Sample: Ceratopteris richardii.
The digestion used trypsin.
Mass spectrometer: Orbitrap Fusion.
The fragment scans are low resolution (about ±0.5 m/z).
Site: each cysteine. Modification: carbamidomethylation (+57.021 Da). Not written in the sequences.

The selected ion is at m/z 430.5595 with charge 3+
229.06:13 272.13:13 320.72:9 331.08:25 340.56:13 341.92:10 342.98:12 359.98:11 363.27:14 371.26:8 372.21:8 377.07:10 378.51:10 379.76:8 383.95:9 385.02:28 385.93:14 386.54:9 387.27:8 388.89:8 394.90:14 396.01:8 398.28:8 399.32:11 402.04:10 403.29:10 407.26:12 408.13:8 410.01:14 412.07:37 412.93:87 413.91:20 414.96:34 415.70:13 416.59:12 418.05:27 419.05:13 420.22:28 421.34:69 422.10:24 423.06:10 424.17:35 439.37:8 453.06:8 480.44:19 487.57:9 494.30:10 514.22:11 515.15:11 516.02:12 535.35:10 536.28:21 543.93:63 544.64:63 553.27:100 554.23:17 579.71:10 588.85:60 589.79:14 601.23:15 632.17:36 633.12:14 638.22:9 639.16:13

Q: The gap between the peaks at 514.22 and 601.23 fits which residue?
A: The spacing of 87.01 matches serine (S), whose residue mass is 87.03.

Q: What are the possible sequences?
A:
* LAYHGFSELPR, near certain, 98%

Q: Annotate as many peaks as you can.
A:
272.13 y2
388.89 b7^2
403.29 y7^2
514.22 y4
553.27 y9^2
588.85 y10^2
601.23 y5

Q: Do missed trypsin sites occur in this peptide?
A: Zero missed sites.

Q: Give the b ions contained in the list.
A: b7.